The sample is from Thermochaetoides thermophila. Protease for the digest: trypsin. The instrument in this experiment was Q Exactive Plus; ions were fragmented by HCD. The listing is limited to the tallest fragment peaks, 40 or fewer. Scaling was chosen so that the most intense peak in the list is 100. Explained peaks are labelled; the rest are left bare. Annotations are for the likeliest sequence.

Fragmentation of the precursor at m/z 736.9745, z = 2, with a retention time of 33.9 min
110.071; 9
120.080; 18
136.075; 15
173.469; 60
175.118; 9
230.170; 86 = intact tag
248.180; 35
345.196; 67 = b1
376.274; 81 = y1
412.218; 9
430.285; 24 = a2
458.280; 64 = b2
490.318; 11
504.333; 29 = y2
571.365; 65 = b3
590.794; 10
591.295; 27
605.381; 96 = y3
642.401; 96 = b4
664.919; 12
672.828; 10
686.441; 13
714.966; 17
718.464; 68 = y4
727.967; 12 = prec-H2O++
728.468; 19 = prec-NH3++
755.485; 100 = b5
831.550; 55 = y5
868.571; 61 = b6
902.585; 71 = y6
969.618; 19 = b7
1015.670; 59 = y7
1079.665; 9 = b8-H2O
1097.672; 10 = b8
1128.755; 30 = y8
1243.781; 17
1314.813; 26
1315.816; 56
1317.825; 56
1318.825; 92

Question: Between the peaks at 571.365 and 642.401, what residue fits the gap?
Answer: A residue mass of 71.037, that of alanine (A), matches the observed gap of 71.036.

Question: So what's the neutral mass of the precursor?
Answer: Mass (neutral) 1471.934 Da, computed as (m/z − 1.00728) × 2.

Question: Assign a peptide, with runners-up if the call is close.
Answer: [TMT6plex]-DILALITQK[TMT6plex] (0.99)